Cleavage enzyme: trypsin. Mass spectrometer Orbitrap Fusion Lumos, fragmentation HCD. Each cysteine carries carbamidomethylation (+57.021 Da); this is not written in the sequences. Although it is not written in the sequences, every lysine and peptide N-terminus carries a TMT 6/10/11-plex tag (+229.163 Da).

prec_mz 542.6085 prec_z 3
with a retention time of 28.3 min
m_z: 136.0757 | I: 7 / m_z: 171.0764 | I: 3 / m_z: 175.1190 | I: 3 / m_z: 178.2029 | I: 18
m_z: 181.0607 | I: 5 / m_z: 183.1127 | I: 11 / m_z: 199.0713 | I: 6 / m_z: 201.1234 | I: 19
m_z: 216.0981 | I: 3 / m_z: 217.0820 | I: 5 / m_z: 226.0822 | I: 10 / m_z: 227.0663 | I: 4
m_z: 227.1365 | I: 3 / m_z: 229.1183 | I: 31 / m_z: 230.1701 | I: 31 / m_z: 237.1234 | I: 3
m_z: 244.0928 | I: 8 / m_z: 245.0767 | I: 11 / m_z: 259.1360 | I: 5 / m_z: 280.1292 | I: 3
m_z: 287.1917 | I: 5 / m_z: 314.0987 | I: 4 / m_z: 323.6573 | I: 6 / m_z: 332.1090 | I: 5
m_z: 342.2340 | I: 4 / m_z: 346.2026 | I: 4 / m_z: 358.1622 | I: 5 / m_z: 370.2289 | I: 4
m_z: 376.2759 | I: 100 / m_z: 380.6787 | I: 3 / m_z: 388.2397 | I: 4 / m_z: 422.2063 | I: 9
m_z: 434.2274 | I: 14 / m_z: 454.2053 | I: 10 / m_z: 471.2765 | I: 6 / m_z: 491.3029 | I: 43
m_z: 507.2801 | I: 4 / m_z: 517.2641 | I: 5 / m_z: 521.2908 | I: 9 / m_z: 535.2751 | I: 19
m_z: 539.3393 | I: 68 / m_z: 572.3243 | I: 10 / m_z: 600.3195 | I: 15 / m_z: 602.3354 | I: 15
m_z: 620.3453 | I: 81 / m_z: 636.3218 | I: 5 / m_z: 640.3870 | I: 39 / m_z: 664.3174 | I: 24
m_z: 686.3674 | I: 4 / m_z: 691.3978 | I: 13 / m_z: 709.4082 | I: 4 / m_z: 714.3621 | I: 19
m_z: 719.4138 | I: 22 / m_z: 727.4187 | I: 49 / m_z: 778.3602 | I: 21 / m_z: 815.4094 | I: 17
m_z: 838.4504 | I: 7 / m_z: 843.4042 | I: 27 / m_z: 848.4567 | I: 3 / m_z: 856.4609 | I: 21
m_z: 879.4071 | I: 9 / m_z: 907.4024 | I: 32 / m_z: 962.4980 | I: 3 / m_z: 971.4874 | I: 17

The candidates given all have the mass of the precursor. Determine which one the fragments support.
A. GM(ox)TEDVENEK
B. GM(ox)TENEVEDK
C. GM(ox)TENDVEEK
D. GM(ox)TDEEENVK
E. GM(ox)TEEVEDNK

Answer B: GM(ox)TENEVEDK.

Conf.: secure
Fragment annotation: int. EV-CO = 201.1234; int. EN-CO = 216.0981; int. ED-CO = 217.0820; int. EN-H2O = 226.0822; int. ED-H2O = 227.0663; int. EV = 229.1183; tag ion = 230.1701; int. EN = 244.0928; int. ED = 245.0767; b1 = 287.1917; int. EVE = 358.1622; b2-CH4SO = 370.2289; y1 = 376.2759; b2 = 434.2274; b3-CH4SO = 471.2765; y2 = 491.3029; a3 = 507.2801; b3-H2O = 517.2641; b3 = 535.2751; b4-CH4SO = 600.3195; y3-H2O = 602.3354; y3 = 620.3453; a4 = 636.3218; b4 = 664.3174; b5-CH4SO = 714.3621; y4 = 719.4138; b5 = 778.3602; b6-CH4SO = 843.4042; y5 = 848.4567; a6 = 879.4071; b6 = 907.4024; y6 = 962.4980